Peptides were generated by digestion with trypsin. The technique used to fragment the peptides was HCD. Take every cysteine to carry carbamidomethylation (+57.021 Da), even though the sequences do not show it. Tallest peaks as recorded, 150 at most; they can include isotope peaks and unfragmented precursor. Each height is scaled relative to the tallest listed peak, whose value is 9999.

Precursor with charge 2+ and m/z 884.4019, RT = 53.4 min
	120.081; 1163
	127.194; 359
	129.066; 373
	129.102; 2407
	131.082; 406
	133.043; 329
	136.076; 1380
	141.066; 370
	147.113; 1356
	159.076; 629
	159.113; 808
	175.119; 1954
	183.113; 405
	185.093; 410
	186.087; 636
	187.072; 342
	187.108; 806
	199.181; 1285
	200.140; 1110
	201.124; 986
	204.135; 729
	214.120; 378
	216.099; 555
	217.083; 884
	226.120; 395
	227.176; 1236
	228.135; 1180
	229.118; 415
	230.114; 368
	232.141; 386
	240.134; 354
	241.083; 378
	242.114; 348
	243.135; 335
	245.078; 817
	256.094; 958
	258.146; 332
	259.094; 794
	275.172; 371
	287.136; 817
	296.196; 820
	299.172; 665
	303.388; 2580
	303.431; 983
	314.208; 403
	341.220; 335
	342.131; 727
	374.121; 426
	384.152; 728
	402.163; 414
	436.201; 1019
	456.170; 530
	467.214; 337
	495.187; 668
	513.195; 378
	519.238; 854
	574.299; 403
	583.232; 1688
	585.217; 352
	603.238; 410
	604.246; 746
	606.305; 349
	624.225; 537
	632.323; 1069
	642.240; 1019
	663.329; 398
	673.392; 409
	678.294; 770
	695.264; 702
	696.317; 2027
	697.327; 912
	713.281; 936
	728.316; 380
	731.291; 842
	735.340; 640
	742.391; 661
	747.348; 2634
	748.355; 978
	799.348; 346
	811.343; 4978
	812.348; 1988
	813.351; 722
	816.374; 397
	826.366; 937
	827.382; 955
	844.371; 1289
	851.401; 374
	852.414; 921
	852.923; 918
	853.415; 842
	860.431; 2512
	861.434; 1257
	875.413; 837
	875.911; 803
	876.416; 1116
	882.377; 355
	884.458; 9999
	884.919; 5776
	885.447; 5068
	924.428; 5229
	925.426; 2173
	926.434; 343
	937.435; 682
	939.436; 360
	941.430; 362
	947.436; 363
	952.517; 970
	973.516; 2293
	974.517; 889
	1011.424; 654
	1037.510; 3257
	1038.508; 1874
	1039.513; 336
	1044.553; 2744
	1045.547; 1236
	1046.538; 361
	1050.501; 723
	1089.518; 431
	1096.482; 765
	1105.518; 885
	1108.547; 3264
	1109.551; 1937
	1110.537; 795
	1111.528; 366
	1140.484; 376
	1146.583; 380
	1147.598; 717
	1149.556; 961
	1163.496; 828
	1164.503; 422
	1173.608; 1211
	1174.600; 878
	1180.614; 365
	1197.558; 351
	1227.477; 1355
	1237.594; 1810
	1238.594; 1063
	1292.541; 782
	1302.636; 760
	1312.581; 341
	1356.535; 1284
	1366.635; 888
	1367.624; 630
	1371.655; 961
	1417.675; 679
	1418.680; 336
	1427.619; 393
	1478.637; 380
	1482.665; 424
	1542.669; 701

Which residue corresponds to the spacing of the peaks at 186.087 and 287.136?
It works out to 101.049, which fits threonine (T) (residue mass 101.048).

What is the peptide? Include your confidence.
  GAGTDEEALIDIM[Oxidation]CTR, probability 99%

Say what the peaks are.
b2 = 129.066, immonium C(cam) = 133.043, y1 = 175.119, b3 = 186.087, int(AGT) = 230.114, b4 = 287.136, int(DEE) = 374.121, b5-H2O = 384.152, b5 = 402.163, y3 = 436.201, b6-H2O = 513.195, y4-CH4SO = 519.238, y4 = 583.232, y5-CH4SO = 632.323, b7-H2O = 642.240, y5 = 696.317, b8-H2O = 713.281, b8 = 731.291, y6-CH4SO = 747.348, y6-CH4SO 13C = 748.355, y6 = 811.343, y6 13C = 812.348, y6 13C2 = 813.351, a9 = 816.374, b9-H2O = 826.366, b9 = 844.371, y7-CH4SO = 860.431, y7-CH4SO 13C = 861.434, y7 = 924.428, y7 13C = 925.426, y7 13C2 = 926.434, b10-H2O = 939.436, y8-CH4SO = 973.516, y8-CH4SO 13C = 974.517, y8 = 1037.510, y8 13C = 1038.508, y8 13C2 = 1039.513, y9-CH4SO = 1044.553, y9 = 1108.547, y9 13C = 1109.551, y10 = 1237.594, y10 13C = 1238.594, y11-CH4SO = 1302.636, y11 = 1366.635

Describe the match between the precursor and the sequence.
Referenced to the computed m/z of 884.3980, the error is +4.4 ppm.

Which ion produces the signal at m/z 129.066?
m/z 129.066 = b2; the first 2 residues (GA), charge 1+.

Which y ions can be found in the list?
y1, y3, y4, y5, y6, y7, y8, y9, y10 and y11.